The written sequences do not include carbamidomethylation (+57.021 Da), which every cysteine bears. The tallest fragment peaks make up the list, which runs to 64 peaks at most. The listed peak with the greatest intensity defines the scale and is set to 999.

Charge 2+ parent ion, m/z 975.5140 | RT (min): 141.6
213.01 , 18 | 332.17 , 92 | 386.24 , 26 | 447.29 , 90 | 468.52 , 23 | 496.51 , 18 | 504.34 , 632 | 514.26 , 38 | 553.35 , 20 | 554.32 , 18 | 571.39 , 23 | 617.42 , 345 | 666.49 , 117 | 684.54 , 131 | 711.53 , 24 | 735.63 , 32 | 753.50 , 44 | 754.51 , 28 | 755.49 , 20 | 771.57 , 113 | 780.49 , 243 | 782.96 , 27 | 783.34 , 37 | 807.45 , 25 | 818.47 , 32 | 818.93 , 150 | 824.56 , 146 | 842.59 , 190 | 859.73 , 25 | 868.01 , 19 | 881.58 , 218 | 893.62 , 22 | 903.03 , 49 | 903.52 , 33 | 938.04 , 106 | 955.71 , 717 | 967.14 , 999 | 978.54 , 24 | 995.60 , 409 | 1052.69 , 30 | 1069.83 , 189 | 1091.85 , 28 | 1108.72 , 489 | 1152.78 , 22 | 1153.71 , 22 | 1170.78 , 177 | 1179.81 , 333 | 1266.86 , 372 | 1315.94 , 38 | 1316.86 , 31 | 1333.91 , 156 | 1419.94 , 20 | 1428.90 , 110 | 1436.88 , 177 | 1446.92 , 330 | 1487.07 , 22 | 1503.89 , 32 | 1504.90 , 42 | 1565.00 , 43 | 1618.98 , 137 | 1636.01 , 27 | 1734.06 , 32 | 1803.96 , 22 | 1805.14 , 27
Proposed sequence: SGAVAQGLSAINTYIGDNAK
Match confidence: confident
Elemental formula: C83H136N24O30
Assigned peaks:
213.01 , 18 [n/a] | 332.17 , 92 [y3] | 386.24 , 26 [b5] | 447.29 , 90 [y4] | 468.52 , 23 [n/a] | 496.51 , 18 [b6-18] | 504.34 , 632 [y5] | 514.26 , 38 [n/a] | 553.35 , 20 [b7-18] | 554.32 , 18 [n/a] | 571.39 , 23 [b7] | 617.42 , 345 [y6] | 666.49 , 117 [b8-18] | 684.54 , 131 [b8] | 711.53 , 24 [n/a] | 735.63 , 32 [n/a] | 753.50 , 44 [b9-18] | 754.51 , 28 [n/a] | 755.49 , 20 [n/a] | 771.57 , 113 [b9] | 780.49 , 243 [y7] | 782.96 , 27 [n/a] | 783.34 , 37 [y15^2] | 807.45 , 25 [n/a] | 818.47 , 32 [n/a] | 818.93 , 150 [n/a] | 824.56 , 146 [b10-18] | 842.59 , 190 [b10] | 859.73 , 25 [n/a] | 868.01 , 19 [n/a] | 881.58 , 218 [y8] | 893.62 , 22 [n/a] | 903.03 , 49 [n/a] | 903.52 , 33 [n/a] | 938.04 , 106 [n/a] | 955.71 , 717 [b11] | 967.14 , 999 [n/a] | 978.54 , 24 [y9-17] | 995.60 , 409 [y9] | 1052.69 , 30 [b12-17] | 1069.83 , 189 [b12] | 1091.85 , 28 [n/a] | 1108.72 , 489 [y10] | 1152.78 , 22 [b13-18] | 1153.71 , 22 [n/a] | 1170.78 , 177 [b13] | 1179.81 , 333 [y11] | 1266.86 , 372 [y12] | 1315.94 , 38 [b14-18] | 1316.86 , 31 [n/a] | 1333.91 , 156 [b14] | 1419.94 , 20 [y14-17] | 1428.90 , 110 [b15-18] | 1436.88 , 177 [y14] | 1446.92 , 330 [b15] | 1487.07 , 22 [n/a] | 1503.89 , 32 [b16] | 1504.90 , 42 [n/a] | 1565.00 , 43 [y15] | 1618.98 , 137 [b17] | 1636.01 , 27 [y16] | 1734.06 , 32 [n/a] | 1803.96 , 22 [b19] | 1805.14 , 27 [b19+i]

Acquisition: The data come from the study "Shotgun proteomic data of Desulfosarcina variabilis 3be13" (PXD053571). Sample from Desulfosarcina variabilis str. Montpellier. Experimental condition: strain: 3be13; material: cell pellet. Digestion of the proteins employed trypsin. The spectra were recorded on Bruker Daltonics amaZon series. The fragment scans are low resolution (about ±0.5 m/z).